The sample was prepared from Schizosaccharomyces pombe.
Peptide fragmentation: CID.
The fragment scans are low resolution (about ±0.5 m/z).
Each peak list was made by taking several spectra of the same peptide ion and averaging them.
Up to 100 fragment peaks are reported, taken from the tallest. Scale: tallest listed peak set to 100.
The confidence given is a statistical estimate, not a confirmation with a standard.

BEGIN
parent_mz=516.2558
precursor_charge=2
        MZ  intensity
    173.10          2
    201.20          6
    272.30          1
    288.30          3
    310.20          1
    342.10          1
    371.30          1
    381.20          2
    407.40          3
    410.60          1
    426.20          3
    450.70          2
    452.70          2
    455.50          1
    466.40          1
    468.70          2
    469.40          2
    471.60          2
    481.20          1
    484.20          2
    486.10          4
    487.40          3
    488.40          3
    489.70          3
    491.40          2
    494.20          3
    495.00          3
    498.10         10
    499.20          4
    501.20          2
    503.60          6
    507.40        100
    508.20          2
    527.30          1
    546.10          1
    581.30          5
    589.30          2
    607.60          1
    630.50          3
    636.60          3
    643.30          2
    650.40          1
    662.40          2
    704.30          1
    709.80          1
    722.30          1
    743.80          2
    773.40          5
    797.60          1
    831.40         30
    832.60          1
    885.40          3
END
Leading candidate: AESYSLAYK 99%
Chemical formula: C47H70N10O16
Share of listed intensity explained: 60%
Backbone bonds with an ion: 5 of 8
Protein match: Small ribosomal subunit protein uS5m (mrp5, Q10234)
Position in protein: 267-275
Assignments: precursor-H2O++ at 507.40, y7 at 831.40, b2 at 201.20, y5 at 581.30, y4 at 494.20, b8 at 885.40, b3 at 288.30, y7 iso1 at 832.60